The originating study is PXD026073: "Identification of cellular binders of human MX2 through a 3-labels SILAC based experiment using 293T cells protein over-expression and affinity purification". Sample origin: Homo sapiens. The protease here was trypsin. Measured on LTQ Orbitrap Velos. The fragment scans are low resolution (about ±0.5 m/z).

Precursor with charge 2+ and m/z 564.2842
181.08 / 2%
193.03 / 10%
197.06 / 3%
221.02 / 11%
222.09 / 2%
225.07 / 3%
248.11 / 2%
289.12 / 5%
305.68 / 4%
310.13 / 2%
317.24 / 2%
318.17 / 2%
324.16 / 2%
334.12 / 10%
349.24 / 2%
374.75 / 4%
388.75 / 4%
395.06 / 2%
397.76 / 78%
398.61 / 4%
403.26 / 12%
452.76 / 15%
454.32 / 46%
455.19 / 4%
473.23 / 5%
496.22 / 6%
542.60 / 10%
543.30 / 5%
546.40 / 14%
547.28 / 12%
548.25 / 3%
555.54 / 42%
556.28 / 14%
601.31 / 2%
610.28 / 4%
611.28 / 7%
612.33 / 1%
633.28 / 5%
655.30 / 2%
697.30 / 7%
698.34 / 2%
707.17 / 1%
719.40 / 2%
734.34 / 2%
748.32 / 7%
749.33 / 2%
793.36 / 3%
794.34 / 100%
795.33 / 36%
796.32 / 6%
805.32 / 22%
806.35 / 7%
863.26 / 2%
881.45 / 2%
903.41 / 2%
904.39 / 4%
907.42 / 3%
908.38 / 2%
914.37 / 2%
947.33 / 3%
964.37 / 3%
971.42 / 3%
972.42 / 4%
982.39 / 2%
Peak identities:
181.08	y1
193.03	a2
221.02	b2
305.68	y4^2+
310.13	y2
334.12	b3
397.76	y6^2+
403.26	a4
454.32	y7^2+
473.23	y3
555.54	precursor-H2O^2+
610.28	y4
655.30	b6
697.30	y5
698.34	y5 isotope
794.34	y6
795.33	y6 isotope
907.42	y7
908.38	y7 isotope
947.33	b8
Proposed peptides:
1. GYLPSHYER(+6) 0.99
Intensity explained: 64% | Bonds covered: 7 of 8 | From protein: Pre-mRNA-processing-splicing factor 8 (PRPF8, Q6P2Q9) | Taxon: Homo sapiens | Order not fixed by the main ion series: G1-Y2